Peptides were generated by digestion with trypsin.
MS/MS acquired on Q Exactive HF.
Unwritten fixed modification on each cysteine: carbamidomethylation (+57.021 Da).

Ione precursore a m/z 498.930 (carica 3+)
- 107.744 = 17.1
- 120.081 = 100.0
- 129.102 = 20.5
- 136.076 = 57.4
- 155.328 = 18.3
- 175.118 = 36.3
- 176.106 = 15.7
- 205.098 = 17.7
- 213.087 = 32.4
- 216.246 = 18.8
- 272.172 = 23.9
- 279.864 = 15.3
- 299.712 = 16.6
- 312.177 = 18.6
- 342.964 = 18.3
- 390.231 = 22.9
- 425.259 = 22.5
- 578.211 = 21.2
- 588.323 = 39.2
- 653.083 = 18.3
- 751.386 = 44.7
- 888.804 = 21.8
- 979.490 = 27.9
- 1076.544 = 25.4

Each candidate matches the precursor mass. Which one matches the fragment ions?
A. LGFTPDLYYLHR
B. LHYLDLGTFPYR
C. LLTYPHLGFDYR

A
Series b and y, matched ions: 7 for A, 1 for B and 1 for C.

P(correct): 0.99
What each peak is: 120.081 = imm(F), 136.076 = imm(Y), 751.386 = y5, 588.323 = y4, 175.118 = y1, 213.087 = internal PD, 979.490 = y7, 1076.544 = y8, 425.259 = y3, 312.177 = y2, 205.098 = internal GF